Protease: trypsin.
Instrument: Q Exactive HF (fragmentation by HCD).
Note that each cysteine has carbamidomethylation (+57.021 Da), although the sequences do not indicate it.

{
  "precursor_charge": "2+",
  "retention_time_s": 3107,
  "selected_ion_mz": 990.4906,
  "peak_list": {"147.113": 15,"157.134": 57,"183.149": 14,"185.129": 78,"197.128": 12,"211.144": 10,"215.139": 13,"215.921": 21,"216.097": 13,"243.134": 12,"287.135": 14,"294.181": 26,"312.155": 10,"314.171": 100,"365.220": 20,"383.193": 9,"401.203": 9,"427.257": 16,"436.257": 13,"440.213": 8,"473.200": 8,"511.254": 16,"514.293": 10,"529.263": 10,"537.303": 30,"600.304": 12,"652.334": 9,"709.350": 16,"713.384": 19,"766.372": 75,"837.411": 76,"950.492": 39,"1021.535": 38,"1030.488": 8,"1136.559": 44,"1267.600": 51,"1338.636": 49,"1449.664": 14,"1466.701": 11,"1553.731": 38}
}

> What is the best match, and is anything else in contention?
AIEISQAMDALAGGDTAAFK
Match probability: 99%

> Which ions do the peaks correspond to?
y1 (147.113); a2 (157.134); b2 (185.129); internal IE-CO (215.139); internal SQ (216.097); internal IE (243.134); internal SQA (287.135); y2 (294.181); b3 (314.171); y3 (365.220); b4 (427.257); y4 (436.257); b5 (514.293); y5 (537.303); y6 (652.334); y7 (709.350); b7 (713.384); y8 (766.372); y9 (837.411); y10 (950.492); y11 (1021.535); b10 (1030.488); y12 (1136.559); y13 (1267.600); y14 (1338.636); y15-NH3 (1449.664); y15 (1466.701); y16 (1553.731)

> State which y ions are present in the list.
y1, y2, y3, y4, y5, y6, y7, y8, y9, y10, y11, y12, y13, y14, y15 and y16.

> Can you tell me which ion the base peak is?
Assignment for m/z 314.171: b3, i.e. the first 3 residues (AIE), charge 1+.

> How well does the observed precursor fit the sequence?
Using the theoretical m/z of 990.4908, one obtains an error of -0.2 ppm.

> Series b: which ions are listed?
b2, b3, b4, b5, b7 and b10.